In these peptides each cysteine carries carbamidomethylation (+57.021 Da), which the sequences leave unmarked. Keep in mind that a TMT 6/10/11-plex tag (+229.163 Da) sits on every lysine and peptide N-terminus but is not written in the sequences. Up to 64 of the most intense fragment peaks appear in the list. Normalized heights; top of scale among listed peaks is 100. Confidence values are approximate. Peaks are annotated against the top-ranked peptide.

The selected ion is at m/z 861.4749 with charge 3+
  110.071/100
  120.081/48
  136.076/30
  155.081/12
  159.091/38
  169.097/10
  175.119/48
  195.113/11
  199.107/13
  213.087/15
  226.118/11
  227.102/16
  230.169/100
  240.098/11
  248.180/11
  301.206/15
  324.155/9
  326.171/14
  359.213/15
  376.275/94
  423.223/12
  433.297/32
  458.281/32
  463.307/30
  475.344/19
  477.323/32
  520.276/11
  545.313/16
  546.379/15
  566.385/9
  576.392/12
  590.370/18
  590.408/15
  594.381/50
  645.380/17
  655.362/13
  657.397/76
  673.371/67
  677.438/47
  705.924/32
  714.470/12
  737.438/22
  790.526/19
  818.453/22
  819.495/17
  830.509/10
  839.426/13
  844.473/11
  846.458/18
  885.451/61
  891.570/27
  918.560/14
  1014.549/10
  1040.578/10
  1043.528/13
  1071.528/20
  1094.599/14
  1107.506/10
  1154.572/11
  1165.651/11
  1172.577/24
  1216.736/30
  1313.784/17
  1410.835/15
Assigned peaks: y1 +K 376.275; y2 +T 477.323; y3 +L 590.408; y4 +S 677.438; y5 +L 790.526; y6 +T 891.570; y9 +PEV 1216.736; y10 +P 1313.784; y10++ 657.397; y11 +P 1410.835; y11++ 705.924; b1 +E 359.213; b2 +V 458.281; b3 +S 545.313; b4 +Q 673.371; b6 +PD 885.451; b7 +W 1071.528; b8 +T 1172.577; b4-H2O 655.362; b8-H2O 1154.572; a4 645.380; a7 1043.528; int. PP 195.113; int. TP 199.107; int. PD 213.087; int. QP 226.118; int. PE 227.102; int. PPE 324.155; int. PEV 326.171; int. PPEV 423.223; int. PPPEV 520.276; W immonium 159.091; intact tag 230.169
Candidate: EVSQPDWTPPPEVTLSLTK
ID confidence: secure, 99%
Alternative assignments: nothing close
Modified residues: only the fixed ones
Matched intensity: 59%
Bond coverage: 15 of 18
Neutral mass: 2581.403 Da
Residues the ladder does not order: P5-D6, P11-V13

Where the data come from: The sample analysed here came from Mus musculus. Sample details: strain: C57BL/6N; sex: male and female mixed in TMT set. The protein sample was treated with trypsin for digestion. Setup: Orbitrap Exploris 240, HCD.